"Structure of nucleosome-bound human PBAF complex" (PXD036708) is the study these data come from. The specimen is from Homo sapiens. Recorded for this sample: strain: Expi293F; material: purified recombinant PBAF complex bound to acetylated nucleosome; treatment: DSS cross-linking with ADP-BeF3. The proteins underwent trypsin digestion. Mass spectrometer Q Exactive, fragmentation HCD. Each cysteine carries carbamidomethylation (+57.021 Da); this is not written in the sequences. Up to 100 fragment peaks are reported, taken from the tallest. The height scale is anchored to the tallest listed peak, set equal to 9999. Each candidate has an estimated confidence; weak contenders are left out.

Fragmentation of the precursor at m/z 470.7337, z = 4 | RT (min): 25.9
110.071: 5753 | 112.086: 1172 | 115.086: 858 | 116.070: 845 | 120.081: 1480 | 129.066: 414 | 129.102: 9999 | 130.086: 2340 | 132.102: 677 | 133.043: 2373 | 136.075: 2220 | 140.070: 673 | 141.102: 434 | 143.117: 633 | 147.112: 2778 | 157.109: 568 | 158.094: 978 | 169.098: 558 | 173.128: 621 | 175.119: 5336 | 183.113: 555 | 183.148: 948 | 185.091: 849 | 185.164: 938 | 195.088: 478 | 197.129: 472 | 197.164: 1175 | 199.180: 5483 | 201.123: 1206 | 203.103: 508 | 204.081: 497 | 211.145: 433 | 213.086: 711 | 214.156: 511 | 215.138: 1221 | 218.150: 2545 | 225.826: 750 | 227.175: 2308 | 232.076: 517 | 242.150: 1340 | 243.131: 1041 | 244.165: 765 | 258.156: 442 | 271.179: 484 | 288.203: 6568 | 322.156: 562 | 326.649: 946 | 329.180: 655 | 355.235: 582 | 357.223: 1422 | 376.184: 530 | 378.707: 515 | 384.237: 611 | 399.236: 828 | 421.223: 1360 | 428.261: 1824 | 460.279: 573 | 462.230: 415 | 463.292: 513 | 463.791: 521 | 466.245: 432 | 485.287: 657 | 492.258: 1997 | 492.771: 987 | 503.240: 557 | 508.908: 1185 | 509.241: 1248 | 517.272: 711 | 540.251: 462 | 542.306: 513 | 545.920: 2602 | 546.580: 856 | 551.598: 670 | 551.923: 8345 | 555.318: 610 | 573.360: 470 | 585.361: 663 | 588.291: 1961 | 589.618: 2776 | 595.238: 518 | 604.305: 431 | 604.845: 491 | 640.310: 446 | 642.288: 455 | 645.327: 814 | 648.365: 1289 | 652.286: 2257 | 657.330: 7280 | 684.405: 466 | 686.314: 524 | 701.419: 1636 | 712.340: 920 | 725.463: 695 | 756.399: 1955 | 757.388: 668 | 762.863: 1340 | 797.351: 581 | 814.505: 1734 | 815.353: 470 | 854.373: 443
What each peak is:
ion	m/z
y1	175.119
y2	288.203
y4	517.272
y5	645.327
y10(2+)	604.305
y12(2+)	712.340
y13(2+)	762.863
y13(3+)	508.908
y14(3+)	551.923
y15(3+)	589.618
b2	227.175
y1-H2O	157.109
y1-NH3	158.094
y2-NH3	271.179
a2	199.180
Imm-H	110.071
Imm-R-NH3	112.086
y13(3+) iso1	509.241
Match: LLETTDRPDGHQNN[Deamidated]LR
Conf.: good
Could also be: LLETTDRPDGHQN[Deamidated]NLR (speculative)
These differ only in where the modification sits.
Modifications: deamidation on N14; Formula: C77H126N26O29; Mass error: -6.7 ppm; Backbone bonds with an ion: 9 of 15; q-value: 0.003; Protein: Importin subunit beta-1 (KPNB1, Q14974); Position in protein: 510-525; Organism: Homo sapiens; Order not fixed by the main ion series: T5-D6, R7-H11, N13-N14